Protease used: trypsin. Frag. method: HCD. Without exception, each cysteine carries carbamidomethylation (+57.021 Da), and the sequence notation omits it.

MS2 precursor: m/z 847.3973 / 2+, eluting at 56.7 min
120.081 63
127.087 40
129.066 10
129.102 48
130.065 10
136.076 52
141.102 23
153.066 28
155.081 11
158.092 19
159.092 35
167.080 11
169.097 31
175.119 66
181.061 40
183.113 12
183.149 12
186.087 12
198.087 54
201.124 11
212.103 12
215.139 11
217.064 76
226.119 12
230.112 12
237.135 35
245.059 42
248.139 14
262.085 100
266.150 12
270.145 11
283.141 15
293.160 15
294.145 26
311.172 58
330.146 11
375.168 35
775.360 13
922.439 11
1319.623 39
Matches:
1) M(ox)NIPATQFGNWGWR 0.90
Modified residues: oxidation on M1
Calculated monoisotopic mass: 1692.7831 Da
Precursor mass error: -1.8 ppm
Matched intensity: 48%
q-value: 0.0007
Measured neutral mass: 1692.780 Da
Order not fixed by the main ion series: M1-N2, P4-Q7, G9-W13
Matched peaks: b2 = 262.085, y1 = 175.119, immonium F = 120.081, b3-CH4SO = 311.172, b2-CH4SO = 198.087, b2-NH3 = 245.059, y11 = 1319.623, b3 = 375.168, immonium W = 159.092, y1-NH3 = 158.092, y6 = 775.360, internal PAT = 270.145, y7 = 922.439